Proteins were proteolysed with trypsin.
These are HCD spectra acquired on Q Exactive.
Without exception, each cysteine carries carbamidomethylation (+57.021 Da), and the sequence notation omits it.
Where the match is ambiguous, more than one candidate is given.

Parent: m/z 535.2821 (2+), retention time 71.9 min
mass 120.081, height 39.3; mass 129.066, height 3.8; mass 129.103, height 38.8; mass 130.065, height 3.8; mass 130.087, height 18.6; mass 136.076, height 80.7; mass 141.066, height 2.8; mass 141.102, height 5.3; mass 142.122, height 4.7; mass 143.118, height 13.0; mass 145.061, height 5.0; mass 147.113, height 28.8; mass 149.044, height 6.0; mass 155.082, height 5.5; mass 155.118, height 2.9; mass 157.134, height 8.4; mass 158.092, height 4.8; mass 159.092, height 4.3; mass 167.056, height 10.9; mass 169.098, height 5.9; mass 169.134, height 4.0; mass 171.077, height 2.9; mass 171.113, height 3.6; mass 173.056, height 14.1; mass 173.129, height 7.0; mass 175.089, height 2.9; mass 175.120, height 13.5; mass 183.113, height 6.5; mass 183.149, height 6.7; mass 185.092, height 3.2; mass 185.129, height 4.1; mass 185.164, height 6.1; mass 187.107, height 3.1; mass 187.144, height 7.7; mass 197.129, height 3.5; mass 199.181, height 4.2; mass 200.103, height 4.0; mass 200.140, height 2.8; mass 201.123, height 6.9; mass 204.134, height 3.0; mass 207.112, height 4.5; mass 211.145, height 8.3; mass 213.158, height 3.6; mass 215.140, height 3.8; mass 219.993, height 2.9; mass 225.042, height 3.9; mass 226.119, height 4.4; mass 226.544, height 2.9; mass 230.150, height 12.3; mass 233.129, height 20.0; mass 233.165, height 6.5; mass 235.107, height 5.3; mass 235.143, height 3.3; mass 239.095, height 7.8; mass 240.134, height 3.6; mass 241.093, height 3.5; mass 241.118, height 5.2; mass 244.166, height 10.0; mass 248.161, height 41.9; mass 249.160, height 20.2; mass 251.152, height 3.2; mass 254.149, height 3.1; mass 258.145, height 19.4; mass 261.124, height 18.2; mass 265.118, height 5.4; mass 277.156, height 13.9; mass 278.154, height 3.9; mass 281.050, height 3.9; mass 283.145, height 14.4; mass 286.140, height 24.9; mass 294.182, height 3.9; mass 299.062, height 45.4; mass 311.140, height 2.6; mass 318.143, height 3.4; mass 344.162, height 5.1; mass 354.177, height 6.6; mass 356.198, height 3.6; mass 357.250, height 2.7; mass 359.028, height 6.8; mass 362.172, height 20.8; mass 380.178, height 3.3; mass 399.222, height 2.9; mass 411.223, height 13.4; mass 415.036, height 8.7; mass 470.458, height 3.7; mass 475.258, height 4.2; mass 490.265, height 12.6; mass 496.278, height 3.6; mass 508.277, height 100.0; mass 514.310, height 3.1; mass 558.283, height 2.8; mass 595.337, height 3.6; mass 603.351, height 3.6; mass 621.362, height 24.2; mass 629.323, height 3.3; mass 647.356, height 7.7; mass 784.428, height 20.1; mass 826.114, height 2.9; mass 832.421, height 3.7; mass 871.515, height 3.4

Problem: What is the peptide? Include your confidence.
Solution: DGLYLPYTK
ID confidence: 99%
Runners-up: none found

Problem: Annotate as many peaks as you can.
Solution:
147.113 → y(1) +K
248.161 → y(2) +T
411.223 → y(3) +Y
508.277 → y(4) +P
621.362 → y(5) +L
784.428 → y(6) +Y
173.056 → b(2) +DG
286.140 → b(3) +L
129.103 → y(1)-H2O
130.087 → y(1)-NH3
230.150 → y(2)-H2O
490.265 → y(4)-H2O
603.351 → y(5)-H2O
145.061 → a(2)
258.145 → a(3)
143.118 → int(GL-CO)
171.113 → int(GL)
183.149 → int(LP-CO)
211.145 → int(LP)
233.129 → int(PY-CO)
249.160 → int(LY-CO)
261.124 → int(PY)
265.118 → int(YT)
277.156 → int(LY)
344.162 → int(PYT-H2O)
362.172 → int(PYT)
475.258 → int(LPYT)
136.076 → imm. Y

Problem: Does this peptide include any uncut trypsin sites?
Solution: No.

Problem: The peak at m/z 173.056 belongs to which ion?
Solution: The peak at m/z 173.056 is the ion b(2), which here means the first 2 residues (DG), charge 1+.

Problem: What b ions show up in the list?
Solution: b2 and b3.

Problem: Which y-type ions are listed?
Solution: y1, y2, y3, y4, y5 and y6.